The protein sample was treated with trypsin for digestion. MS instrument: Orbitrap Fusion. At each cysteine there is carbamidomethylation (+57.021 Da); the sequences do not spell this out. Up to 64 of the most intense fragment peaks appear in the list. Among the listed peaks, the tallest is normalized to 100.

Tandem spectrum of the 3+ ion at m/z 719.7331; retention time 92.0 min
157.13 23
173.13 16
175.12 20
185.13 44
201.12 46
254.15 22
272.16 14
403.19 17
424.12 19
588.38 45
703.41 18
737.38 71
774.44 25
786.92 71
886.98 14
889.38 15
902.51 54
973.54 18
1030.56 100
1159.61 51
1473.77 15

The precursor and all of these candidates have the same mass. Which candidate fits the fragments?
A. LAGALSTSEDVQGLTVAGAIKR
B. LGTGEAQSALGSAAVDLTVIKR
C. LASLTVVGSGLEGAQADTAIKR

Final answer: C, LASLTVVGSGLEGAQADTAIKR. The number of matched b and y ions is 2 for A, 2 for B and 14 for C.

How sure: 99%
Labelled peaks:
157.13: a2+
173.13: int SL-CO
175.12: y1+
185.13: b2+
201.12: int SL
254.15: b3-H2O+
272.16: b3+
588.38: y5+
703.41: y6+
737.38: y15++
774.44: y7+
786.92: y16++
886.98: y18++
902.51: y8+
973.54: y9+
1030.56: y10+
1159.61: y11+
1473.77: y15+